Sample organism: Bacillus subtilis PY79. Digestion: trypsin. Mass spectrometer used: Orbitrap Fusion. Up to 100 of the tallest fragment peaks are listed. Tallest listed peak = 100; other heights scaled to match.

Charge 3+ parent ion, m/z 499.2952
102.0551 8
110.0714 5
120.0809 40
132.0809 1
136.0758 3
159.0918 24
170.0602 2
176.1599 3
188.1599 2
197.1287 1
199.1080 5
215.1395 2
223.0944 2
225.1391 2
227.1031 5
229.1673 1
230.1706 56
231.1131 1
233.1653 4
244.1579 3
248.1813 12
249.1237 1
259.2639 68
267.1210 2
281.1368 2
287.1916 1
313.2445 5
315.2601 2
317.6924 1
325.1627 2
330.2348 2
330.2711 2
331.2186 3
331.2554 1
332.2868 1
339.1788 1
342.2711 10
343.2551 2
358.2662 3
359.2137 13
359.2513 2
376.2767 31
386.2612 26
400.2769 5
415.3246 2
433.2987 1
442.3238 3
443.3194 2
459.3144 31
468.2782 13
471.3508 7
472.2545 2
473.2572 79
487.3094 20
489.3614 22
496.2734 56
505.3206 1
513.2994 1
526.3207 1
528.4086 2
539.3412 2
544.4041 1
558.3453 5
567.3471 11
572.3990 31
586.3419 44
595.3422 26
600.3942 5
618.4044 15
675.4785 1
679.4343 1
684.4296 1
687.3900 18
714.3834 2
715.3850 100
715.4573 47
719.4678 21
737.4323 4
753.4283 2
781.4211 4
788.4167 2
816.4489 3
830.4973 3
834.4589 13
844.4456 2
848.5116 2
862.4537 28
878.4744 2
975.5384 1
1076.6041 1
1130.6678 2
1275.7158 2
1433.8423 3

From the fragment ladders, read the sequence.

Since the precursor at m/z 499.2952 has charge 3+, its neutral mass is 1494.864 Da.

y ladder as read from the C-terminus, with water plus a proton (19.018) as the base:
y1 376.2767: +357.2589 = K(+229.16)
y2 489.3614: +113.0847 = L/I
y3 618.4044: +129.0430 = E
y4 715.4573: +97.0529 = P
The last y ion falls 780.41 short of MH+, which corresponds to a stretch that the mass alone does not identify

We read the b series from the N-terminus, starting from a proton (1.007):
b1 359.2137: +358.2064 = E with the terminal +229.16
b2 496.2734: +137.0597 = H
b3 595.3422: +99.0688 = V
b4 781.4211: +186.0789 = W
b5 878.4744: +97.0533 = P
The gap from the last b ion to the whole peptide (MH+, less water) is 599.39, which corresponds to a stretch that the mass alone does not identify

The match is the peptide (+229.16)-EHVWPELK(+229.16). Its calculated mass is 1494.860 Da. Telling L from I takes more than these masses.

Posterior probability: 0.99
Ions assigned:
imm E 102.06
imm H 110.07
imm W 159.09
tag ion 230.17
a1 331.22
y1-H2O 358.27
b1 359.21
y1-NH3 359.25
y1 376.28
a2 468.28
y2-H2O 471.35
y2 489.36
b2 496.27
a3 567.35
b3 595.34
y3-H2O 600.39
y3 618.40
y4 715.46
a4 753.43
b4 781.42
b5 878.47